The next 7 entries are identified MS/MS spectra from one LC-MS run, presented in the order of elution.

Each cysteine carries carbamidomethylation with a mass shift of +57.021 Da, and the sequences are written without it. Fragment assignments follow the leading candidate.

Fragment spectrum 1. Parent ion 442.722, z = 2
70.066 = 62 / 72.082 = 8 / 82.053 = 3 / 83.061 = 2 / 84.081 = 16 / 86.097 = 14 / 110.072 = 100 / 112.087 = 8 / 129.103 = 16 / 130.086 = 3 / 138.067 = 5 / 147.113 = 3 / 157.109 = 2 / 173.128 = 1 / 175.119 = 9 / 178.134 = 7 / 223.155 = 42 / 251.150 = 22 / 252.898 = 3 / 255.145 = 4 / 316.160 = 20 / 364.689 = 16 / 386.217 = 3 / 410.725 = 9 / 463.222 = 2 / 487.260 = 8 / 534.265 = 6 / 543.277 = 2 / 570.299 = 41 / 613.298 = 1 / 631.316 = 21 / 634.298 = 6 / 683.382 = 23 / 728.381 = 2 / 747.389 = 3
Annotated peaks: y1 +R 175.12, y4 +GGP 386.22, y5 +T 487.26, y6 +M(ox) 634.30, y7 +L 747.39, b2 +HL 251.15, y1-18 157.11, y2-17 255.15, y6-64 570.30, y7-64 683.38, a2 223.16, p-64^2 410.73, immonium P 70.07, immonium L/I 86.10, immonium H 110.07, immonium R-17 112.09
Best hit: HLM(ox)TGGPR, probability 99%
Modifications: oxidation on M3 | Chemical formula: C36H61N13O11S | Bonds covered: 5 of 7 | Order not fixed by the main ion series: G5-P7

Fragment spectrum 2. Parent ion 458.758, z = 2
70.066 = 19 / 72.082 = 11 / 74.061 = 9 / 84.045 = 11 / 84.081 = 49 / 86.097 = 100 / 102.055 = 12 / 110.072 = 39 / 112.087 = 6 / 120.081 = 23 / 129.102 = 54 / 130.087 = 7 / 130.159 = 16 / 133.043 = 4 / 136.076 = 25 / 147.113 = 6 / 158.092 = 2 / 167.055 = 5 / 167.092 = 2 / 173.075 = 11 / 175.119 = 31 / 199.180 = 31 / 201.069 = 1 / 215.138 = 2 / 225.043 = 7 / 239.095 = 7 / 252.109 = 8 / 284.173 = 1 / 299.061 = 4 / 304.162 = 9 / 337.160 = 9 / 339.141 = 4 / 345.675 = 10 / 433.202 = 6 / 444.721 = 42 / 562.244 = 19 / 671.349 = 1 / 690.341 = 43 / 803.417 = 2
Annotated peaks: y1 +R 175.12, y2 +E 304.16, y3 +E 433.20, y4 +E 562.24, y5 +K 690.34, y5^2 345.68, y6 +I 803.42, y1-17 158.09, y5-17^2 337.16, a2 199.18, immonium E-18 84.05, immonium K-17 84.08, immonium L/I 86.10, immonium E 102.06, immonium R-17 112.09
Best hit: LIKEEER, probability 99%
Modifications: none | Chemical formula: C39H69N11O14 | Bonds covered: 6 of 6 | Order not fixed by the main ion series: none

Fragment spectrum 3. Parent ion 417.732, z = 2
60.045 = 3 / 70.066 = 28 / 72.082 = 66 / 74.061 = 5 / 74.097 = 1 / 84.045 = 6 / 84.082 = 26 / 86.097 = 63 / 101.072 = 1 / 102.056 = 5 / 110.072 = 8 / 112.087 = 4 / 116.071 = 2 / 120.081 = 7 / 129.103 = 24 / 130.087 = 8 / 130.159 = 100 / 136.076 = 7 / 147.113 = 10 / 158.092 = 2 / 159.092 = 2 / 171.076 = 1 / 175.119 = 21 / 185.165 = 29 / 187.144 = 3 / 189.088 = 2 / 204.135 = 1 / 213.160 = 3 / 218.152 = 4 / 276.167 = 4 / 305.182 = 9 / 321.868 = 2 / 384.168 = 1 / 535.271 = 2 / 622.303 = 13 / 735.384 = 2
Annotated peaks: y1 +K 147.11, y2 +A 218.15, y3 +S 305.18, y5 +TE 535.27, y6 +S 622.30, y7 +L 735.38, b2 +VL 213.16, y1-18 129.10, y1-17 130.09, a2 185.17, internal ST-18 171.08, internal ST 189.09, immonium S 60.05, immonium V 72.08, immonium T 74.06, immonium E-18 84.05, immonium K-17 84.08, immonium L/I 86.10, immonium E 102.06
Best hit: VLSTESAK, probability 99%
Modifications: none | Chemical formula: C35H63N9O14 | Bonds covered: 6 of 7 | Order not fixed by the main ion series: T4-E5

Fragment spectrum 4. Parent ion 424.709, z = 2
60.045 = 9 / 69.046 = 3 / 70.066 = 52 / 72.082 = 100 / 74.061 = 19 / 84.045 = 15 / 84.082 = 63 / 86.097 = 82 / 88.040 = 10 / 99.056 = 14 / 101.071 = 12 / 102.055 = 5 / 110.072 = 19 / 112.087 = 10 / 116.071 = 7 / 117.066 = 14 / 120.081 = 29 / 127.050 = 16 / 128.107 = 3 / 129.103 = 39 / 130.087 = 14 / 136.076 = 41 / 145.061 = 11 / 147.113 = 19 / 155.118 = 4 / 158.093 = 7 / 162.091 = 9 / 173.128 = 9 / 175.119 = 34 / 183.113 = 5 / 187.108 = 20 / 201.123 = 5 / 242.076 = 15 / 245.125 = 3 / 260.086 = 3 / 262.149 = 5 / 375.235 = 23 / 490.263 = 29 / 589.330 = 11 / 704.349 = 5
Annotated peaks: y1 +R 175.12, y2 +S 262.15, y3 +I 375.24, y4 +D 490.26, y5 +V 589.33, y6 +D 704.35, b2 +GS 145.06, b3 +D 260.09, y1-17 158.09, y2-17 245.13, b2-18 127.05, b3-18 242.08, a2 117.07, internal IS-28 173.13, internal IS-18 183.11, internal IS 201.12, immonium S 60.05, immonium V 72.08, immonium L/I 86.10, immonium D 88.04, immonium R-17 112.09
Best hit: GSDVDISR, probability 99%
Modifications: none | Chemical formula: C33H57N11O15 | Bonds covered: 6 of 7 | Order not fixed by the main ion series: G1-S2

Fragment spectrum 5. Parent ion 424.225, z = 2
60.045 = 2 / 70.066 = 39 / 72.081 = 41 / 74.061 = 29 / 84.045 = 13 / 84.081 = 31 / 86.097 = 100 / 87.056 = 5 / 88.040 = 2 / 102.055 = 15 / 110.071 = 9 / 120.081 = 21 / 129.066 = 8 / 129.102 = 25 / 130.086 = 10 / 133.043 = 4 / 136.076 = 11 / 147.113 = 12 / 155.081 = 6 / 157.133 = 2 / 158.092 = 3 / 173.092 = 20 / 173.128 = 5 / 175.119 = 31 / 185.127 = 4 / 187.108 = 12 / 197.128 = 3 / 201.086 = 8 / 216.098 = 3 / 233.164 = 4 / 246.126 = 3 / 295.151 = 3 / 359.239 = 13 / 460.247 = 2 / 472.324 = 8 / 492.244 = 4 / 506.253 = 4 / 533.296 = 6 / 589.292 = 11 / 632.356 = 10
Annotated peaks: y1 +R 175.12, y3 +AI 359.24, y4 +L 472.32, y5 +C 632.36, b2 +TN 216.10, y1-17 158.09, a1 74.06, immonium L/I 86.10, immonium N 87.06, immonium C(cam) 133.04
Best hit: TNCLAIR, probability 99%
Modifications: only the fixed ones | Chemical formula: C34H62N12O11S | Bonds covered: 4 of 6 | Order not fixed by the main ion series: T1-N2, A5-I6

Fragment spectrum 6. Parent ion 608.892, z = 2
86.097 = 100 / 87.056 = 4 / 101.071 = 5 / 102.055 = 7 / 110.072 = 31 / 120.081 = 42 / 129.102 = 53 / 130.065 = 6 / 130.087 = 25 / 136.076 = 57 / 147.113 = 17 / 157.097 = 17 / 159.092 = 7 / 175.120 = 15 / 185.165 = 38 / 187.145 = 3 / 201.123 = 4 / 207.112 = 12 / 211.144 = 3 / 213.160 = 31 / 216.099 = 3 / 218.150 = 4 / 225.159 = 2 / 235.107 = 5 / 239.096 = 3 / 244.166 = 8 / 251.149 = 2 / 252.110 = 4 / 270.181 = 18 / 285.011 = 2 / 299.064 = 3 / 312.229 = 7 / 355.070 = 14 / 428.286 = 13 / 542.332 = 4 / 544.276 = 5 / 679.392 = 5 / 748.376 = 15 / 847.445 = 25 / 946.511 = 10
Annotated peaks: y1 +K 147.11, y2 +A 218.15, y4 +PL 428.29, y5 +N 542.33, y6 +H 679.39, b2 +LV 213.16, b3 +V 312.23, y1-18 129.10, y1-17 130.09, y2-17 201.12, a2 185.17, internal PL 211.14, internal LH 251.15, internal HN 252.11, immonium L/I 86.10, immonium N 87.06, immonium H 110.07
Best hit: LVVLLHNPLAK, probability 99%
Modifications: none | Chemical formula: C58H101N15O13 | Bonds covered: 7 of 10 | Order not fixed by the main ion series: L1-V2, P8-L9
Likely also present: GVLVVNTNLMR [z=2] - b2 157.10, y1 175.12, b3 270.18, y6 748.38, y7 847.45, y8 946.51

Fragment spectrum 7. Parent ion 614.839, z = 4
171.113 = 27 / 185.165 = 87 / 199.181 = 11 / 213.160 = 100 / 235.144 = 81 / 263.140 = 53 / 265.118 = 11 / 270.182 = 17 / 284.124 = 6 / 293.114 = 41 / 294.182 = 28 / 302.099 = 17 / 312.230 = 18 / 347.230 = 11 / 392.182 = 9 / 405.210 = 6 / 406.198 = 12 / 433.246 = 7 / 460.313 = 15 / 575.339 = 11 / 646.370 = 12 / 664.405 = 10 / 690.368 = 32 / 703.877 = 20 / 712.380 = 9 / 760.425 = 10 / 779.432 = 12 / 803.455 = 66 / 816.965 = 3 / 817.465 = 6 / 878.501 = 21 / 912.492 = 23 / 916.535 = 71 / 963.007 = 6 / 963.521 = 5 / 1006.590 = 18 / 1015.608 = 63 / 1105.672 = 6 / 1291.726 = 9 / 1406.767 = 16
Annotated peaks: y2 +FK 294.18, y5 +KIE 664.41, y6 +D 779.43, y7 +V 878.50, y8 +K 1006.59, y9 +V 1105.67, y11 +GE 1291.73, y11^2 646.37, y12 +D 1406.77, y12^2 703.88, y13^2 +I 760.43, y14^2 +L 816.97, b2 +AV 171.11, b3 +V 270.18, b4 +Y 433.25, y3-18 405.21, y3-17 406.20, internal DGE 302.10, internal VYE 392.18, y14^2 13C 817.47
Best hit: AVVYVYELIDGEVKVDKIEFK, probability 99%
Modifications: none | Chemical formula: C116H182N24O34 | Bonds covered: 13 of 20 | Protein: Vacuolar protein sorting-associated protein 29 (VPS29, Q9STT2) | Taxon: Arabidopsis thaliana | Order not fixed by the main ion series: A1-V2, V5-E7, G11-E12, K17-E19, F20-K21

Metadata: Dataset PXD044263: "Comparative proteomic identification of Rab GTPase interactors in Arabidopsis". Origin (species): Arabidopsis thaliana. Experimental condition: strain: Col-0; material: roots; treatment: naphthyl acetic acid; dose: 5 µM; time: 3 days after treatment (17 days growth); medium: 0.3x Murashige and Skoog, 1% sucrose, liquid; extract: anti-GFP co-immunoprecipitation of crosslinked microsomes. Digest: trypsin. Mass spectrometer used: Q Exactive.